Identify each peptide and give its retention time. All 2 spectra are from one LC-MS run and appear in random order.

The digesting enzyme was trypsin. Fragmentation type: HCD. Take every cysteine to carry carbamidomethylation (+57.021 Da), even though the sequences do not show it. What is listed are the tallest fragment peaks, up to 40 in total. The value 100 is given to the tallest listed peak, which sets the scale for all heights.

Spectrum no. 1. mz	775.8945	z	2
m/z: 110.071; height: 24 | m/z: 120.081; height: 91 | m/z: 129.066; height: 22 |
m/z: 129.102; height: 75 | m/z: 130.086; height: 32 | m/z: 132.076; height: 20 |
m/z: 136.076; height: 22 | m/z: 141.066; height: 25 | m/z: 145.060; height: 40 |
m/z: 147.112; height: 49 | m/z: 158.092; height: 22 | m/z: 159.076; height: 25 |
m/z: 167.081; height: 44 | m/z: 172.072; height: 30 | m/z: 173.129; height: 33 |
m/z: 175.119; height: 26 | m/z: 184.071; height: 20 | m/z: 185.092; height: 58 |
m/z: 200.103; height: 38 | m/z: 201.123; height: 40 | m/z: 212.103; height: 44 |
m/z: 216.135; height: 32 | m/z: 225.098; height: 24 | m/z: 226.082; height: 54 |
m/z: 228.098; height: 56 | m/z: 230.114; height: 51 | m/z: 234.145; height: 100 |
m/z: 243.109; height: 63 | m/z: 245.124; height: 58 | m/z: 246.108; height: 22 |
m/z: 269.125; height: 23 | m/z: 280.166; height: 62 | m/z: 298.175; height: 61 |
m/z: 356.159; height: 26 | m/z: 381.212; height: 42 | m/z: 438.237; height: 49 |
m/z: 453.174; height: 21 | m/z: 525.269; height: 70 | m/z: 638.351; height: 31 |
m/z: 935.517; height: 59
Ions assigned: 120.08 (F immonium), 129.10 (y1-H2O), 130.09 (y1-NH3), 141.07 (internal GT-H2O), 145.06 (b2), 147.11 (y1), 159.08 (internal GT), 167.08 (internal PS-H2O), 173.13 (internal SL-CO), 185.09 (internal PS), 201.12 (internal SL), 212.10 (internal TQ-H2O), 216.14 (y2-H2O), 228.10 (b3-H2O), 230.11 (internal TQ), 234.15 (y2), 243.11 (internal QN), 246.11 (b3), 280.17 (internal PSL-H2O), 298.18 (internal PSL), 356.16 (b4-H2O), 381.21 (y3), 438.24 (y4), 525.27 (y5), 638.35 (y6), 935.52 (y9)
Best hit: SGTQNQPSLLSGFSK, probability 99%
Recorded at 35.9 min

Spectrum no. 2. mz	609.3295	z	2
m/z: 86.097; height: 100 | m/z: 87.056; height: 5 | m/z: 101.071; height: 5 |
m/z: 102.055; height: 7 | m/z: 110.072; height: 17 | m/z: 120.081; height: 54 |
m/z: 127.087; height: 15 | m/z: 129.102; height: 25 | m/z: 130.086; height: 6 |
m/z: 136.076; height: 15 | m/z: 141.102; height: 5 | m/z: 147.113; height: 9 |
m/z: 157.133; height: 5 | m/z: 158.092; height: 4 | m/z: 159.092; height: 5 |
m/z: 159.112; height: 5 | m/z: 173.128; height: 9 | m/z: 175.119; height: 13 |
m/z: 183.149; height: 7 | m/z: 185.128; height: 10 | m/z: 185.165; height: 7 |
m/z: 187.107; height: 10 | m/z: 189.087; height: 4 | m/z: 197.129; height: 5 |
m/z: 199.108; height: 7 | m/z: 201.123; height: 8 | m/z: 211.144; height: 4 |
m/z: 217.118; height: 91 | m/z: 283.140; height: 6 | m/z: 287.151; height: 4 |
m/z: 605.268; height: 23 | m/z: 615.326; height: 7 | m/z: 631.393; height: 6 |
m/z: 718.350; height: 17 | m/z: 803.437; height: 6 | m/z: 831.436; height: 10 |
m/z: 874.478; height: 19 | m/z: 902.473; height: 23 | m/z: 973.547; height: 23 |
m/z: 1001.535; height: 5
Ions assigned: 86.10 (L/I immonium), 102.06 (y1-H2O), 120.08 (F immonium), 157.13 (internal IA-CO), 185.13 (internal IA), 197.13 (internal VP), 199.11 (y2-H2O), 217.12 (y2), 287.15 (b2-NH3), 605.27 (b5), 718.35 (b6), 803.44 (a7), 831.44 (b7), 874.48 (a8), 902.47 (b8), 973.55 (a9), 1001.54 (b9)
Best hit: FREGDIIAVPT, probability 85%; or FREGDLIAVPT, probability 15%
The sequence fits with Ile and with Leu.
Recorded at 42.1 min